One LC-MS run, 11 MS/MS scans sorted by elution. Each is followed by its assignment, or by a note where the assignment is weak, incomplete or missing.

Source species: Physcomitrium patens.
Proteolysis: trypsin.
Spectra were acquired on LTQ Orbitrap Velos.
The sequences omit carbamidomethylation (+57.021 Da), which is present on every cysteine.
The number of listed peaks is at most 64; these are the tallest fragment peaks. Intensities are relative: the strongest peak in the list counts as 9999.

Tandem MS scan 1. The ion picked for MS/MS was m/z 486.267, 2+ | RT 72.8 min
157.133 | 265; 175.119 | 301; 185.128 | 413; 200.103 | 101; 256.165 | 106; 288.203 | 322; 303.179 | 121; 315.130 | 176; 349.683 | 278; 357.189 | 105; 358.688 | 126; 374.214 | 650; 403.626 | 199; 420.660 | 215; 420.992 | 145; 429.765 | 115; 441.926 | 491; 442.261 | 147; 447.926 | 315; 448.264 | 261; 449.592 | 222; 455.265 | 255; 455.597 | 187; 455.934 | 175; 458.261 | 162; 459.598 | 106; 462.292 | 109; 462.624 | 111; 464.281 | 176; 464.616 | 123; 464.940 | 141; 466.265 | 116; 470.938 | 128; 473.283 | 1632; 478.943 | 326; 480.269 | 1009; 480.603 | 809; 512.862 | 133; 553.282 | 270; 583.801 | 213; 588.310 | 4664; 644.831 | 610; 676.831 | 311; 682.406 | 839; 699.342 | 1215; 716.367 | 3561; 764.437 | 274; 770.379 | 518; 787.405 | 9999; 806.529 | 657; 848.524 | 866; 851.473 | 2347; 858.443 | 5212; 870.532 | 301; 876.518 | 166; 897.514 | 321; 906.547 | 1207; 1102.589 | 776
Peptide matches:
- IAAAQLNDR 0.35
- IAAQALNDR 0.30
What each peak is, taking the likeliest candidate: 157.133 (a2) | 175.119 (y1) | 185.128 (b2) | 200.103 (int(AQ)) | 256.165 (b3) | 349.683 (y6-H2O²⁺) | 358.688 (y6²⁺) | 455.265 (b5) | 699.342 (y6-NH3) | 716.367 (y6) | 770.379 (y7-NH3) | 787.405 (y7) | 858.443 (y8)

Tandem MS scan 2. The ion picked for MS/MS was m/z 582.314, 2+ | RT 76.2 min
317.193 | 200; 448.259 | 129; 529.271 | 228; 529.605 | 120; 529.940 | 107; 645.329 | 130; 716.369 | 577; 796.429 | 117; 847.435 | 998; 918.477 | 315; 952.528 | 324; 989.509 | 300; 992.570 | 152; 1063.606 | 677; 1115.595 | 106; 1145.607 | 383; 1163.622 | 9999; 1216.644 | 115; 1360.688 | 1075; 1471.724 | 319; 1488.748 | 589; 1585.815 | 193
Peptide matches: no confident match

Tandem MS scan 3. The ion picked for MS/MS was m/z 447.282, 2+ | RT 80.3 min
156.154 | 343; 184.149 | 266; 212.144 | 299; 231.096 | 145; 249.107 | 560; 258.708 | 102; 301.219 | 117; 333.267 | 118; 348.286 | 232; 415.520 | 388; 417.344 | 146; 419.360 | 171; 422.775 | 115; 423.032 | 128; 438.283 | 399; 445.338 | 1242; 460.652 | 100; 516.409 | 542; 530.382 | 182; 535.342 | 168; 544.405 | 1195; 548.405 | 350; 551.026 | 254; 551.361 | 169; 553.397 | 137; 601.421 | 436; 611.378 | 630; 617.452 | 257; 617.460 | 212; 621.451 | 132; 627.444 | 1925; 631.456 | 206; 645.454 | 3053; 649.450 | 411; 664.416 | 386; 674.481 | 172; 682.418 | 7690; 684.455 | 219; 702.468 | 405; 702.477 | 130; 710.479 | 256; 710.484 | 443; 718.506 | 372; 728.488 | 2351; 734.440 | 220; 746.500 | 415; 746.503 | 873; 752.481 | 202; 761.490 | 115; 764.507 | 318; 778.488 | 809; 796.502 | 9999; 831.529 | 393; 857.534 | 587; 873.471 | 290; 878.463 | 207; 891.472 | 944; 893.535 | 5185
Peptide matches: no reliable match

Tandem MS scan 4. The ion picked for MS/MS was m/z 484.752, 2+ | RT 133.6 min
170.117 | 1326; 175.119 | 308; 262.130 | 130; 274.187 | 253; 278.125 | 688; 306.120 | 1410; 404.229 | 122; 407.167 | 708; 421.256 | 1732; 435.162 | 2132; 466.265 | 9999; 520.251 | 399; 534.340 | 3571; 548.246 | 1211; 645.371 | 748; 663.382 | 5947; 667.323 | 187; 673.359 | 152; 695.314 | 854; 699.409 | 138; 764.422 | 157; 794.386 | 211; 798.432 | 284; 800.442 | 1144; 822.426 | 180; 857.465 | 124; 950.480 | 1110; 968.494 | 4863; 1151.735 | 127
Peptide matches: no peptide assigned

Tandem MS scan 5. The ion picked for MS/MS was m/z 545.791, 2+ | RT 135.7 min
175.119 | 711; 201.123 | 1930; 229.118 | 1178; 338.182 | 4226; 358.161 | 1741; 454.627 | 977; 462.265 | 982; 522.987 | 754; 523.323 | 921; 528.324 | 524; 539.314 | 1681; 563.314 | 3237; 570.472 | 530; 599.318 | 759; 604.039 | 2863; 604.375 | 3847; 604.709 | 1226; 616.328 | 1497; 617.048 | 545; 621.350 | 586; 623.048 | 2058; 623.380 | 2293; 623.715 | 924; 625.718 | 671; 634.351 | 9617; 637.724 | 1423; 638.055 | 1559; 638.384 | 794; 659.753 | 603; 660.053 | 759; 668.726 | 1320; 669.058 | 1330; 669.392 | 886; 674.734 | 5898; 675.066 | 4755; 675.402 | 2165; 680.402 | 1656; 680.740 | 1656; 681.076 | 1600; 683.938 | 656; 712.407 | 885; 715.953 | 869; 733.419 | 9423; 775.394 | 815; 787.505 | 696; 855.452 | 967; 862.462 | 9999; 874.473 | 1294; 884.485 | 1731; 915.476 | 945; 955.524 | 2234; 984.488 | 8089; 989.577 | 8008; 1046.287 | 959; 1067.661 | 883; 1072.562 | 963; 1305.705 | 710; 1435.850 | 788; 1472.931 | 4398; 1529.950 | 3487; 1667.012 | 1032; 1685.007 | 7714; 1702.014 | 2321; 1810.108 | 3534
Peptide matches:
- DLEVATTVSR 0.98
PTMs: none | Calculated monoisotopic mass: 1089.5666 Da | Bonds covered: 6 of 9 | Protein: Structural maintenance of chromosomes protein (LOC112276798, A0A2K1IGN8) | Location: 626-635 | Order taken from the database: D1-L2, T7-S9
What each peak is: 175.119 (y1) | 201.123 (a2) | 229.118 (b2) | 358.161 (b3) | 462.265 (y4) | 563.314 (y5) | 634.351 (y6) | 733.419 (y7) | 862.462 (y8)

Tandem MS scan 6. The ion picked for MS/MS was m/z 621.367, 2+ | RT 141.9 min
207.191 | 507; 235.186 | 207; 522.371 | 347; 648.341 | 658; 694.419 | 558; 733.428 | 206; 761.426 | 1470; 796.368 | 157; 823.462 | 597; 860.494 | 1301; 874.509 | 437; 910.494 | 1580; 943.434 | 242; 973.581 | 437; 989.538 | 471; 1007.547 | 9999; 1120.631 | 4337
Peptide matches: no peptide assigned

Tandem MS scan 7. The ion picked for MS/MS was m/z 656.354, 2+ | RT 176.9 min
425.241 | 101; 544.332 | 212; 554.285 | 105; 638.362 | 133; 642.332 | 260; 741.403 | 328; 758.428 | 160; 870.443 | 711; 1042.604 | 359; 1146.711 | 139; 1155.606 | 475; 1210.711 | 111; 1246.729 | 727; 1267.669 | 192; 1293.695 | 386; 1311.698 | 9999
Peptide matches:
- (-17.03)-QLTVEVDVNRR 0.90
PTMs: cyclisation to pyroglutamate on the N-terminus | Calculated monoisotopic mass: 1310.6943 Da | Bonds covered: 3 of 10 | Protein: Nuclear pore complex protein (LOC112285724, A0A2K1K7F4) | Location: 968-978 | Order taken from the database: Q1-V4, V6-D7, V8-R11
What each peak is: 425.241 (b4) | 544.332 (y4) | 554.285 (b5) | 642.332 (y5-NH3) | 741.403 (y6-NH3) | 758.428 (y6) | 870.443 (y7-NH3) | 1311.698 (precursor)

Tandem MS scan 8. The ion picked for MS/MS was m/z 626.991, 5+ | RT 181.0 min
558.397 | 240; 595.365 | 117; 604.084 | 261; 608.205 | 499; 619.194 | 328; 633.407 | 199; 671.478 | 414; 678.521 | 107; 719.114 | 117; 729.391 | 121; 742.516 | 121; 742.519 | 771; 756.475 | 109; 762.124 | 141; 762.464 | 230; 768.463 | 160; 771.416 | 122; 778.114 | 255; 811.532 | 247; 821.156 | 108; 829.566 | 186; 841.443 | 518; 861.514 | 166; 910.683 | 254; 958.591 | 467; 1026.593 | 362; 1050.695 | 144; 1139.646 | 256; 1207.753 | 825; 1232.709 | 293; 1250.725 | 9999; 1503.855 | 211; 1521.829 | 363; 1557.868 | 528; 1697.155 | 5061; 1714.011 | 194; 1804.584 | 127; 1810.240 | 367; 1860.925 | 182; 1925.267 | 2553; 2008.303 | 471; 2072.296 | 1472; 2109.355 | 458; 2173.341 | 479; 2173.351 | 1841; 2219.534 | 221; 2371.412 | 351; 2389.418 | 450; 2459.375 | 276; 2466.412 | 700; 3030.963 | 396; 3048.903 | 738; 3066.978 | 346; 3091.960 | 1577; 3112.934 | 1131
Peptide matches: none found

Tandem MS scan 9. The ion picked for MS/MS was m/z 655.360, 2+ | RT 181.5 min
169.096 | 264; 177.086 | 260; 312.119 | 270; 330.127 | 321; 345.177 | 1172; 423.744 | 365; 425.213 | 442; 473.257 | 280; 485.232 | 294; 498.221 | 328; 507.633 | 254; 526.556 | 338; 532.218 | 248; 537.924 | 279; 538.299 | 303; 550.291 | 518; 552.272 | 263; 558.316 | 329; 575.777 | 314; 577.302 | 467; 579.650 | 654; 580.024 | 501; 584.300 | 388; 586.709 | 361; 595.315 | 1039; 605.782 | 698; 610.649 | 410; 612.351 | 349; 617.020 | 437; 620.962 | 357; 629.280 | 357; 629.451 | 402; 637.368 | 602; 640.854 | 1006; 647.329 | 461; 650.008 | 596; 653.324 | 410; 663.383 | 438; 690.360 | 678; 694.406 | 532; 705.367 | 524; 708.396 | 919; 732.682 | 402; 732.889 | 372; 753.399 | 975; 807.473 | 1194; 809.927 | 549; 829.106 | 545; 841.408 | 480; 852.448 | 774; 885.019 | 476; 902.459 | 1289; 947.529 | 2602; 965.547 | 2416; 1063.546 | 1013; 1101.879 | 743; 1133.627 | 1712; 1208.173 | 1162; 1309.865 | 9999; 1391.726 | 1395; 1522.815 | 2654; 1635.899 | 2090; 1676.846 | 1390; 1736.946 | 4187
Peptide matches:
- LGPGQAAIVGTPASA 0.80
What each peak is: 177.086 (y2) | 345.177 (y4) | 425.213 (int(PGQAA)) | 485.232 (y6-H2O) | 538.299 (int(PGQAAI)) | 577.302 (b7-H2O) | 584.300 (y7-H2O) | 595.315 (b7) | 708.396 (b8) | 807.473 (b9) | 947.529 (b11-H2O) | 965.547 (b11) | 1133.627 (b13)

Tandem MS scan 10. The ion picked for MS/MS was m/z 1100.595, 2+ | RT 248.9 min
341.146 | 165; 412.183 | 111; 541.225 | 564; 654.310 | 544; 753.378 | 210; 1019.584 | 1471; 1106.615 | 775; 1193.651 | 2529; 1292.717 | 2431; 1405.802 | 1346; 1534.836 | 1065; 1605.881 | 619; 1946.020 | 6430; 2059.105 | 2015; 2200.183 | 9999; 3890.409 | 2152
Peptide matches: no peptide assigned

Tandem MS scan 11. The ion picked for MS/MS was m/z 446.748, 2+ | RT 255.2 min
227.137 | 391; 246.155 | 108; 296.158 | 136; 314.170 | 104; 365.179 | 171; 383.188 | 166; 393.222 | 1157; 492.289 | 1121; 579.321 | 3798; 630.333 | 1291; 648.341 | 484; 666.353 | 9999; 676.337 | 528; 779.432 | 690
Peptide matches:
- (+42.01)-ALSLFGSR 0.80
What each peak is: 227.137 (b2) | 296.158 (b3-H2O) | 314.170 (b3) | 579.321 (y5) | 648.341 (y6-H2O) | 666.353 (y6) | 779.432 (y7)